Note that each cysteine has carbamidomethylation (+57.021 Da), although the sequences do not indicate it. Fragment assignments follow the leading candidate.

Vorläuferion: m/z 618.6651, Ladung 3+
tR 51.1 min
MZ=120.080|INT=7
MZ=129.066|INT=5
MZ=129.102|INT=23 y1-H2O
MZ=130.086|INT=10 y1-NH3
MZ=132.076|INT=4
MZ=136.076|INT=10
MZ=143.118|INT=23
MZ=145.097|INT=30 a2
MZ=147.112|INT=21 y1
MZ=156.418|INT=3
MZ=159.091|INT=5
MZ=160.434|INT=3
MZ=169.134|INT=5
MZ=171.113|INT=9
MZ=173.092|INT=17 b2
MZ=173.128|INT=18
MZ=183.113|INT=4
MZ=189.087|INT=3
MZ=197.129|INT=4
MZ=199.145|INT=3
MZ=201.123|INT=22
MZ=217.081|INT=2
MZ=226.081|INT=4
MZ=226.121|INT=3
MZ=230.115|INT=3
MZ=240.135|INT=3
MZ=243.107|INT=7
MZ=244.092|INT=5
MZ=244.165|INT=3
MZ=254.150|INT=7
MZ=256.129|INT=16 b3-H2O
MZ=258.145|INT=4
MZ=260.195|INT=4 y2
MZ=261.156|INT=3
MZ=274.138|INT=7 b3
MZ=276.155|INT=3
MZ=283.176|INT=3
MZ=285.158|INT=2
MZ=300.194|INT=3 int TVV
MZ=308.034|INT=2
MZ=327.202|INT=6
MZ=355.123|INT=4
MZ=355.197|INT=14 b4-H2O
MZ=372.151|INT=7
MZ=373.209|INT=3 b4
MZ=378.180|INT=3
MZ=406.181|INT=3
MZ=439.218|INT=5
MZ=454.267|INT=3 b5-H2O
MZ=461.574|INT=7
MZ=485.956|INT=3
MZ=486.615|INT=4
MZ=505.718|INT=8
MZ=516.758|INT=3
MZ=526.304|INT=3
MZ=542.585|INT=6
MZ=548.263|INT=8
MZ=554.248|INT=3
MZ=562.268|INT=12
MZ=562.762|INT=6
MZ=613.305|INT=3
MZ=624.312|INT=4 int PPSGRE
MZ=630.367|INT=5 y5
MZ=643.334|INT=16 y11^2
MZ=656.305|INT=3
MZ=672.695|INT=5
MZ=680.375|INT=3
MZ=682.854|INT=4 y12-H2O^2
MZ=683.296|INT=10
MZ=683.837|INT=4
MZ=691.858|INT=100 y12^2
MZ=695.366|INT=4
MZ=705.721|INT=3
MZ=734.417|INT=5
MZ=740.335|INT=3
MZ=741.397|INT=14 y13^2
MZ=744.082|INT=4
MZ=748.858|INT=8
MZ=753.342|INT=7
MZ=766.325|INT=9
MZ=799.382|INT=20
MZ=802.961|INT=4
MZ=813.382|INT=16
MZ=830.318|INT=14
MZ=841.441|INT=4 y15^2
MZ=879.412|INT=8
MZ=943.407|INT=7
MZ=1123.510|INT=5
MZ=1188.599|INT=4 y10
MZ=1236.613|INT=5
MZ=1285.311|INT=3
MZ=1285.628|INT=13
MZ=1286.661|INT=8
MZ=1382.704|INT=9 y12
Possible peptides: {"TATVVPPSGREEPCLLK": "99%"}
Modified residues: only the fixed ones; Formula: C80H136N22O26S; Calculated mass: 1852.9717 Da; Precursor mass error: +1.0 ppm; Backbone bonds with an ion: 9 of 16; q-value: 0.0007; Protein: Filamin-A (FLNA, P21333); Neutral mass: 1852.973 Da; Order not shown by the fragments: T1-A2, S8-E12, P13-L15

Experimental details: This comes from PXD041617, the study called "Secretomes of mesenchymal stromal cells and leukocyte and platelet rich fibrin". Species: Homo sapiens. Experimental condition: material: L-PRF conditioned medium; extract: conditioned medium, 3 kDa ultrafiltration. The peptides result from digestion with trypsin. Acquired on LTQ Orbitrap Elite with HCD.